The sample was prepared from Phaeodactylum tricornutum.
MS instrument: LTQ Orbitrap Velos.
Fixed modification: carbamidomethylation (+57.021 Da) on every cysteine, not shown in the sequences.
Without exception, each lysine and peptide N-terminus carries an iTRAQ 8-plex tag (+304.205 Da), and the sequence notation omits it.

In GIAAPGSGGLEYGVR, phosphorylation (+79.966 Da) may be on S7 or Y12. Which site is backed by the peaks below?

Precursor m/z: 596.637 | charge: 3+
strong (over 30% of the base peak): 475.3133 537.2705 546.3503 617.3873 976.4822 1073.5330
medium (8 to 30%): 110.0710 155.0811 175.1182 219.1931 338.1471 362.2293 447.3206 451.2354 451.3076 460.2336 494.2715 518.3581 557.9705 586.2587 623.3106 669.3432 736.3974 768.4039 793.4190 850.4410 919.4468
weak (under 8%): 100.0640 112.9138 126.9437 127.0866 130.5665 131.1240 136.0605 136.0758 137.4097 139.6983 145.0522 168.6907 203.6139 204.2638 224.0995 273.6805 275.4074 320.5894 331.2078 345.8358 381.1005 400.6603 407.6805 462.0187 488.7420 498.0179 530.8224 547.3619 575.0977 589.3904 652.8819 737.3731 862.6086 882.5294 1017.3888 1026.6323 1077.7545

The modified site is S7, giving GIAAPGS[+79.9663]GGLEYGVR. y4 at 494.2715, y5 at 623.3106 and y8 at 850.4410 can be explained by S7 but not by Y12.

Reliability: 0.99
Labelled peaks:
175.1182  y1
331.2078  y3
494.2715  y4
623.3106  y5
736.3974  y6
793.4190  y7
850.4410  y8
586.2587  y11^2
362.2293  b1
475.3133  b2
546.3503  b3
617.3873  b4
919.4468  y9-H3PO4
460.2336  y9-H3PO4^2
976.4822  y10-H3PO4
488.7420  y10-H3PO4^2
1073.5330  y11-H3PO4
537.2705  y11-H3PO4^2
447.3206  a2
518.3581  a3
589.3904  a4
127.0866  PG-CO internal
155.0811  PG internal
136.0758  Imm-Y
547.3619  b3+i